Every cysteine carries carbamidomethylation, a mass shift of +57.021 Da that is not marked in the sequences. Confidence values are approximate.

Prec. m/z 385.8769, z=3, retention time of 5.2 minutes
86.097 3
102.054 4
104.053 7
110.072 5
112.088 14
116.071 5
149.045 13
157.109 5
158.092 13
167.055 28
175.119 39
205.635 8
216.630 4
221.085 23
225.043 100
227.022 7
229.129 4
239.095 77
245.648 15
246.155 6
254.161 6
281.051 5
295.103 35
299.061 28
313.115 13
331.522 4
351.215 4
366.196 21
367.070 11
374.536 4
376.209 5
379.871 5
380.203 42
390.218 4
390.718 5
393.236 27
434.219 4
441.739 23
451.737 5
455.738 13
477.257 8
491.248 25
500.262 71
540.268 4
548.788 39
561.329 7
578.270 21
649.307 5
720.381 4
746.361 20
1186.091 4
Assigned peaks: y(1)+ 175.12, y(2)+ 246.16, y(4)+ 434.22, y(6)+ 578.27, y(7)+ 649.31, y(8)+ 746.36, y(9)++ 451.74, y(10)++ 500.26, b(2)+ 254.16, b(3)++ 205.64, b(8)++ 390.22, b(9)++ 455.74, y(1)-H2O+ 157.11, y(1)-NH3+ 158.09, y(2)-NH3+ 229.13, b(3)-NH3+ 393.24, b(4)-NH3++ 245.65, b(5)-NH3+ 561.33, prec-H2O+++ 379.87, prec-NH3+++ 380.20, PRP internal 351.22, imm. M 104.05, imm. R-NH3 112.09
Best match: RPRPASGGMAR
Reliability: 0.99
Modified residues: none
Molecular formula: C46H82N20O13S
Bonds covered: 9 of 10
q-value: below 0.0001
Taxon: Frankia alni
Observed mass: 1154.609 Da

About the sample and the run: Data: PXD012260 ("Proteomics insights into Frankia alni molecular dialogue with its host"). The specimen is from Frankia alni ACN14a. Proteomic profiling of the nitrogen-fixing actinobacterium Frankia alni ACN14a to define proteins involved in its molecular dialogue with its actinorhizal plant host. Sample details: strain: ACN14a. The proteins underwent trypsin digestion. MS/MS acquired on Q Exactive.